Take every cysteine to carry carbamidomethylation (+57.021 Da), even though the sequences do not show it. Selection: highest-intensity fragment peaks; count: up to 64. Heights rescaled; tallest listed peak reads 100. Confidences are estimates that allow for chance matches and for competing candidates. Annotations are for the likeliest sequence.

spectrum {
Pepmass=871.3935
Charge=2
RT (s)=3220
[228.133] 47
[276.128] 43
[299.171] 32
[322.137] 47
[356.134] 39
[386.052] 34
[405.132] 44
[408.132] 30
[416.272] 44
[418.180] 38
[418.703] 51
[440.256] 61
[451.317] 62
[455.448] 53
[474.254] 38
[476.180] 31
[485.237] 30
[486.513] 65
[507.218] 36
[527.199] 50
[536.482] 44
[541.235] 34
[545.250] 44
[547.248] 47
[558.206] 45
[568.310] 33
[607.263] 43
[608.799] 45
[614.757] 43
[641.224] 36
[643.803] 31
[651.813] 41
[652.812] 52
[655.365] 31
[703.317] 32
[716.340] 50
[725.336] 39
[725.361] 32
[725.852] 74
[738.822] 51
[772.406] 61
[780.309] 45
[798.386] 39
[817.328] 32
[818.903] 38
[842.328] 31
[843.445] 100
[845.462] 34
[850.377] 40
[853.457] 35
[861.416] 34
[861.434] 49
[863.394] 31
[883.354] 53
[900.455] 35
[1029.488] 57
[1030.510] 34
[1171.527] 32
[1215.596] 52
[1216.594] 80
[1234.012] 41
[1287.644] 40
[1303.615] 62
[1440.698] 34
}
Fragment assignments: none made
Possible sequences: none found

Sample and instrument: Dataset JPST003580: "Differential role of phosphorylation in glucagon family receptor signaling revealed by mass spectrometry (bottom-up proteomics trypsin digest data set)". The analysed material came from Homo sapiens. Sample conditions: strain: FreeStyle 293-F; material: cells; treatment: GIP (1-42); dose: 1 µM; time: 10 min. Enzyme used for proteolysis: trypsin.